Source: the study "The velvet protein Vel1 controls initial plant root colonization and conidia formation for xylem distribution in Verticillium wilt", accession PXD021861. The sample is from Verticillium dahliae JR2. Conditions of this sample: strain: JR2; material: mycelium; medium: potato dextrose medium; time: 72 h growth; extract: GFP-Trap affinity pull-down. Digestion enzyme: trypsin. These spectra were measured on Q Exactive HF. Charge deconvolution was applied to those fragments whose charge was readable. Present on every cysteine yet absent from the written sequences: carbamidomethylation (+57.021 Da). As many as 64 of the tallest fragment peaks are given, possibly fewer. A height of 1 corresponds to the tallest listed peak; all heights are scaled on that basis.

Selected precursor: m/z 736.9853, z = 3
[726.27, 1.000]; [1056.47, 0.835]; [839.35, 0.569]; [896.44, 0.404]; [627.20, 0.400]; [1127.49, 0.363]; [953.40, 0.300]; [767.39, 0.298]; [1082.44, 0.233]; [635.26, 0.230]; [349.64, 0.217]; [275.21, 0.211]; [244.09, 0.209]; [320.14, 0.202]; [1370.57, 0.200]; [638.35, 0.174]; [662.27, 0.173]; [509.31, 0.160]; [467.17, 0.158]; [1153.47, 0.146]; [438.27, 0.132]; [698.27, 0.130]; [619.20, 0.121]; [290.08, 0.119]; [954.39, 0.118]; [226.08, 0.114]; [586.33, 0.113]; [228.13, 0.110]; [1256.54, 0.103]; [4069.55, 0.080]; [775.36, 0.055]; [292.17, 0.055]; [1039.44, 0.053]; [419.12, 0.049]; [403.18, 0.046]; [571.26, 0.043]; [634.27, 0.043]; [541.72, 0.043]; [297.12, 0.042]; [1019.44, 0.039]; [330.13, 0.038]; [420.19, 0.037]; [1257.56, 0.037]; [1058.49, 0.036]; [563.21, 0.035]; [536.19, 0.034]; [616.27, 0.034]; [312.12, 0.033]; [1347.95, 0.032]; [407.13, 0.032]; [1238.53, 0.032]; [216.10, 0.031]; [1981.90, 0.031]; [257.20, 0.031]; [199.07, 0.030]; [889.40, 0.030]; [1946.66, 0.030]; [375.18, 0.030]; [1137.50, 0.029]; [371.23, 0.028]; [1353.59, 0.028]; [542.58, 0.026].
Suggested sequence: (-17.03)-QAHM(+15.99)CVLNEACEEEAYKK
Confidence: confident
Modified residues: cyclisation to pyroglutamate on the N-terminus and oxidation on M4; Formula: C91H141N25O33S3; Cleavages seen: 14 of 17; Protein match: 40S ribosomal protein S12 (BJF96_g9969, A0A2J8D1Z1); Observed mass: 2207.934 Da; Order not shown by the fragments: Q1-H3
Ion assignments: 275.21 is y2 | 438.27 is y3 | 509.31 is y4 | 638.35 is y5 | 767.39 is y6 | 896.44 is y7 | 1056.47 is y8 | 1127.49 is y9 | 1256.54 is y10 | 1370.57 is y11 | 320.14 is b3 | 467.17 is b4 | 627.20 is b5 | 726.27 is b6 | 839.35 is b7 | 420.19 is b7^2 | 953.40 is b8 | 1082.44 is b9 | 541.72 is b9^2 | 1153.47 is b10 | 257.20 is y2-H2O | 1039.44 is y8-NH3 | 1238.53 is y10-H2O | 775.36 is b7-CH4SO | 889.40 is b8-CH4SO | 698.27 is a6 | 216.10 is internal NE-CO | 226.08 is internal NE-H2O | 228.13 is internal LN | 244.09 is internal NE | 290.08 is internal CE | 292.17 is internal YK | 312.12 is internal EEA-H2O | 330.13 is internal EEA | 419.12 is internal CEE